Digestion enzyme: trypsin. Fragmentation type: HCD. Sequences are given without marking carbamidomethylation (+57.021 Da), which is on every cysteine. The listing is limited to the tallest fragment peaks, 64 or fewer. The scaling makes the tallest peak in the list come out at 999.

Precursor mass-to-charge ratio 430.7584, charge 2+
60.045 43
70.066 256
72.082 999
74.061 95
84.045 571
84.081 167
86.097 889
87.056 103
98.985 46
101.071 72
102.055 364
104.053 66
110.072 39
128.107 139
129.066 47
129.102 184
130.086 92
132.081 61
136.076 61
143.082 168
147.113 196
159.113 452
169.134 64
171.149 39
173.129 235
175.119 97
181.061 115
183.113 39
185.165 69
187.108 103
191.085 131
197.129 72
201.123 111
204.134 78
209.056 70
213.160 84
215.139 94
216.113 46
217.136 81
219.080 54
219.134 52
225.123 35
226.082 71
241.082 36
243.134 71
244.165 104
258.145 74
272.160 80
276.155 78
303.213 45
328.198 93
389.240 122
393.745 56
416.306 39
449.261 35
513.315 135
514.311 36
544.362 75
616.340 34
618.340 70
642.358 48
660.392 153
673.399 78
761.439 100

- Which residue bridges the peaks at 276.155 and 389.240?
  The spacing of 113.085 matches leucine or isoleucine (L/I), whose residue mass is 113.084.

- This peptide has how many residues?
  8 amino acid residues.

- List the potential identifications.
  * VTSAILEK - 0.98

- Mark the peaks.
  imm. S 60.045
imm. V 72.082
imm. T 74.061
imm. E-18 84.045
imm. K-17 84.081
imm. L/I 86.097
imm. E 102.055
y1-18 129.102
y1-17 130.086
y1 147.113
a2 173.129
b2-18 183.113
b2 201.123
y2-18 258.145
internal SAI 272.160
y2 276.155
y3 389.240
y6 660.392
y7 761.439

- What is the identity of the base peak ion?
  m/z 72.082 is imm. V: the immonium ion of valine.

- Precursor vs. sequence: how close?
  Calculated m/z 430.7580 implies an error of +0.9 ppm.

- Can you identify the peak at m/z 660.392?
  The ion y6 gives the peak at m/z 660.392; it corresponds to the last 6 residues (SAILEK), charge 1+.

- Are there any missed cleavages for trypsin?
  No, none.